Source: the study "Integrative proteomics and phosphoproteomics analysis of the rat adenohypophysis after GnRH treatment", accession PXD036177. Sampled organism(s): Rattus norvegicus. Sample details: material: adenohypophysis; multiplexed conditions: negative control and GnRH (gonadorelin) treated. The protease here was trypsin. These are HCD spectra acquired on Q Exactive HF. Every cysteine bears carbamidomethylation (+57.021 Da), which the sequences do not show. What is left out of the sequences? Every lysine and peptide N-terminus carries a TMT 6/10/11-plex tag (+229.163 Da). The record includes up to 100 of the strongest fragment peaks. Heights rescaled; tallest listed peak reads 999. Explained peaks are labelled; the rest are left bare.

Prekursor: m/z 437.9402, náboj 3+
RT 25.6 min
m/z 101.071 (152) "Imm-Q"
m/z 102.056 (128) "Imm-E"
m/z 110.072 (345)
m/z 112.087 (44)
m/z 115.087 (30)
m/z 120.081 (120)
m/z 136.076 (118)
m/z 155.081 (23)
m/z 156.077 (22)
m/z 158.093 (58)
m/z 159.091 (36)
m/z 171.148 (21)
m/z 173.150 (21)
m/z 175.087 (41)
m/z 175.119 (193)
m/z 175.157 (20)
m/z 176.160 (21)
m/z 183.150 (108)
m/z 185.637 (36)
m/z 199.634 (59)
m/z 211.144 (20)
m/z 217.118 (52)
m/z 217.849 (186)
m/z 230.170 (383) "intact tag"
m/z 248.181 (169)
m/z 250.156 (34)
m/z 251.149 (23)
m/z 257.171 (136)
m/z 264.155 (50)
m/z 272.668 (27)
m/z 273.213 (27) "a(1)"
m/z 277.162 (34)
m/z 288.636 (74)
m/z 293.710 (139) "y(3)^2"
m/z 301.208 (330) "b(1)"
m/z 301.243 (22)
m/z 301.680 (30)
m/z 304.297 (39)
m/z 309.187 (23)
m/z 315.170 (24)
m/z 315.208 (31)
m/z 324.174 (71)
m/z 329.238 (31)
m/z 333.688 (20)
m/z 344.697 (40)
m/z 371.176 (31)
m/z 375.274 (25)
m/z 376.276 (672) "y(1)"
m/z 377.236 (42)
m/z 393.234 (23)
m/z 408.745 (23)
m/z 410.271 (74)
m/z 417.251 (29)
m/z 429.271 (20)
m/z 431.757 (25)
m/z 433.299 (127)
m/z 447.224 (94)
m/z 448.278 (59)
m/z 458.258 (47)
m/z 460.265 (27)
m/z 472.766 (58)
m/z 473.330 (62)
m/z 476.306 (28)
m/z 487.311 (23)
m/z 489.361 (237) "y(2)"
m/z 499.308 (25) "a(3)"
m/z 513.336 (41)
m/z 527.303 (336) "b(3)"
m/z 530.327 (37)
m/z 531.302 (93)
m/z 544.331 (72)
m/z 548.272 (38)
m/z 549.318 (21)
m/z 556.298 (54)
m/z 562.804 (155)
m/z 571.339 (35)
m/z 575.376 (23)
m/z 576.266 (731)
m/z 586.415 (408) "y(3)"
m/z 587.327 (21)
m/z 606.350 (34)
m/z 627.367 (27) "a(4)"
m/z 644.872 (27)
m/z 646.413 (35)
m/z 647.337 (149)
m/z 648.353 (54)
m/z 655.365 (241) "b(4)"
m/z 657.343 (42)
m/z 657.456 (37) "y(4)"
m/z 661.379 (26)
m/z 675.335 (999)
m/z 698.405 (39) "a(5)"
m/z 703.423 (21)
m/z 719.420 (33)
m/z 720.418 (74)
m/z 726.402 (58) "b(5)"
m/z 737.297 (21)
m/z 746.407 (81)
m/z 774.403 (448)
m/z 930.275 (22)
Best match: APEQAPLK - 0.99
Molecular formula: C54[13C]8H104N12[15N]2O16; Calculated monoisotopic mass: 1310.7964 Da; Precursor mass error: +1.8 ppm; Explained intensity: 33%; Precursor neutral mass: 1310.799 Da; Order taken from the database: P2-E3